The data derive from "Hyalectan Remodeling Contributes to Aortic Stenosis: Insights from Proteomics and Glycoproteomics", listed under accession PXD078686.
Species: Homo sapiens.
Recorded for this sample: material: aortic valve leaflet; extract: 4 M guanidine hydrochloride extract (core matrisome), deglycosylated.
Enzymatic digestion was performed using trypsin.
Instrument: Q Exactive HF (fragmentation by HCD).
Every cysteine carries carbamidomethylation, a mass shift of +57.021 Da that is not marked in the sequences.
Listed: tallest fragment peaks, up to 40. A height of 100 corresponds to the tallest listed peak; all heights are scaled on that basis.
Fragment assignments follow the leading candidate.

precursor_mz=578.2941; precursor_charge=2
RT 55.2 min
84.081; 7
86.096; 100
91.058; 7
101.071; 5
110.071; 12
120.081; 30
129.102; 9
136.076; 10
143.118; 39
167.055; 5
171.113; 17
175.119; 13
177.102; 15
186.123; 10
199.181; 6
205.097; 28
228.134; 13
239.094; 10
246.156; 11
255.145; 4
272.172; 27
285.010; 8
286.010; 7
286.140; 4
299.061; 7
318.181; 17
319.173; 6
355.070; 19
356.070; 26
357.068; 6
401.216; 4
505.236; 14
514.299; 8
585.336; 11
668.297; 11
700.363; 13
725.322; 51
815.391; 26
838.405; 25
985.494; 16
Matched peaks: y1 +R 175.119 | y3 +SG 319.173 | y5 +GE 505.236 | y6 +Y 668.297 | y7 +G 725.322 | y8 +L 838.405 | b2 +GF 205.097 | b3 +L 318.181 | a2 177.102 | int LG-28 143.118 | int LG 171.113 | L/I immonium 86.096 | F immonium 120.081 | Y immonium 136.076
Candidate: GFLLGYGESGR
How sure: 0.99
Formula: C52H78N14O16 | Monoisotopic mass: 1154.5720 Da | Backbone bonds with an ion: 7 of 10 | Protein match: Fibronectin type III domain-containing protein 1 (FNDC1, Q4ZHG4) | Residues: 193-203 | Species: Homo sapiens | Neutral mass: 1154.574 Da